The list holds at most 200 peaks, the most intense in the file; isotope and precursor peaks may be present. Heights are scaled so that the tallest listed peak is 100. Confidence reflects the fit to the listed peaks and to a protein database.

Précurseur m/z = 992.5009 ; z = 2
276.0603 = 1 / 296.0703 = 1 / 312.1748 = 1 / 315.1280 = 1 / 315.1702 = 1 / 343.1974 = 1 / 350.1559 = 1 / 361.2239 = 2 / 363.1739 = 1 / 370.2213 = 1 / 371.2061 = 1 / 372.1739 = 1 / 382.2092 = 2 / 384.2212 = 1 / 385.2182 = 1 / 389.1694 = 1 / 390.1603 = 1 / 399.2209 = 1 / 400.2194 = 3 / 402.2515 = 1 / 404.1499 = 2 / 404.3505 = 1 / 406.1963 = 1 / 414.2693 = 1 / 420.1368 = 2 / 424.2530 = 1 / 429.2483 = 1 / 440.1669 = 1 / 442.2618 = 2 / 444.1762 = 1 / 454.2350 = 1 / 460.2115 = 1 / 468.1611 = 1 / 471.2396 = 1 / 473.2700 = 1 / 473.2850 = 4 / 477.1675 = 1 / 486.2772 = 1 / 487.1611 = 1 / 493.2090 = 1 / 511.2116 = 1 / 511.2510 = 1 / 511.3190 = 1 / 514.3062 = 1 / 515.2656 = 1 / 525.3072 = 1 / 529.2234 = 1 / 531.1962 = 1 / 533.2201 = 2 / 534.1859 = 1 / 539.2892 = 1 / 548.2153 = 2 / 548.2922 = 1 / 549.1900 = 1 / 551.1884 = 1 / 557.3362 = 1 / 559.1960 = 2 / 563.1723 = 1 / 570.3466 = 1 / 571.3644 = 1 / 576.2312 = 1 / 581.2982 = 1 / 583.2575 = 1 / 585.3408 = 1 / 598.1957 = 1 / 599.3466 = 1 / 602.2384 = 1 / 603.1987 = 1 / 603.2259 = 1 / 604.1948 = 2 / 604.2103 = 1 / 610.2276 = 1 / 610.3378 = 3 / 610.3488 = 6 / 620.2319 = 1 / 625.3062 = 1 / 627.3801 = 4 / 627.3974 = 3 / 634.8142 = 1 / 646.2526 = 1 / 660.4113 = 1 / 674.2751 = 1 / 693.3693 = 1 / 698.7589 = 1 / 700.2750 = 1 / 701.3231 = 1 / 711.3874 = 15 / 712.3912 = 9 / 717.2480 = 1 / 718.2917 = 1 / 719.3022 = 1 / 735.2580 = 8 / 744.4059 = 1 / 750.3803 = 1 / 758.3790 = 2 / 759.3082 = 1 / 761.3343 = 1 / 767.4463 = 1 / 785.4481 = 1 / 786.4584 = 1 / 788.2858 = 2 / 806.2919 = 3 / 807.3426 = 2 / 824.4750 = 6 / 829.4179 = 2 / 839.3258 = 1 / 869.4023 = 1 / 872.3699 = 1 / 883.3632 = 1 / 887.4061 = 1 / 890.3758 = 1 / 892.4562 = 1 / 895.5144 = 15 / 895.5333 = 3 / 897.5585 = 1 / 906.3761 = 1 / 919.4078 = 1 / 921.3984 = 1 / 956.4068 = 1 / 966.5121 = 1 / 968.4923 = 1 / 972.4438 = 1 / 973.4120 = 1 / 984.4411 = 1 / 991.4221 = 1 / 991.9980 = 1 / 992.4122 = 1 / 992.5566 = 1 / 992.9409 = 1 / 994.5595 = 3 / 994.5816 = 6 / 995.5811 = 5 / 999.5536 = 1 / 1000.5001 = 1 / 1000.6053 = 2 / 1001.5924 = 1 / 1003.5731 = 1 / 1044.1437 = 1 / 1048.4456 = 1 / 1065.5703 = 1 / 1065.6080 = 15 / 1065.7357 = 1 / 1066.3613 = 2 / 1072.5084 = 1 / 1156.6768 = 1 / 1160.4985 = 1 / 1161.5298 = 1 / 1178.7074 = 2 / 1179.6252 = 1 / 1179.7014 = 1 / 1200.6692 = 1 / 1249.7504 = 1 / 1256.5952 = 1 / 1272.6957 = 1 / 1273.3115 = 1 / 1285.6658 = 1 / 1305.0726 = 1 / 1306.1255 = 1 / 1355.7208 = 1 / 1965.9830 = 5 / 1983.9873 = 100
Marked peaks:
402.25: y3 +NLR
473.29: y4 +A
610.34: y5 +H
711.39: y6 +T
824.48: y7 +I
895.51: y8 +A
994.58: y9 +V
1065.61: y10 +A
1178.71: y11 +L
1249.75: y12 +A
389.17: b4
549.19: b5 +C(+57.02)
620.23: b6 +A
735.26: b7 +D
806.29: b8 +A
385.22: y3-NH3
693.37: y6-H2O
531.20: b5-H2O
717.25: b7-H2O
788.29: b8-H2O
1983.99: parent
712.39: y6+i
995.58: y9+i
1179.70: y11+i
Hits:
1. TTADC(+57.02)ADALAVAITHANLR, very strong
Mass error: +1.4 ppm | Intensity explained: 53% | Bond coverage: 13 of 18 | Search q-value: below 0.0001 | Species: Caulobacter vibrioides
Likely interfering peptide: LSAAVAAQDGVTLSAGPLVGGK [z=2] - b4 343.20, y7 627.38, y9 785.45, b15 1355.72

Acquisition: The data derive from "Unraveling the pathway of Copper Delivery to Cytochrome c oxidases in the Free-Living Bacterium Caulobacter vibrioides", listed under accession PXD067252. Taxonomy: Caulobacter vibrioides NA1000. Sample details: strain: NA1000; material: whole cells. Digestion was done with trypsin. Acquisition instrument: timsTOF Pro.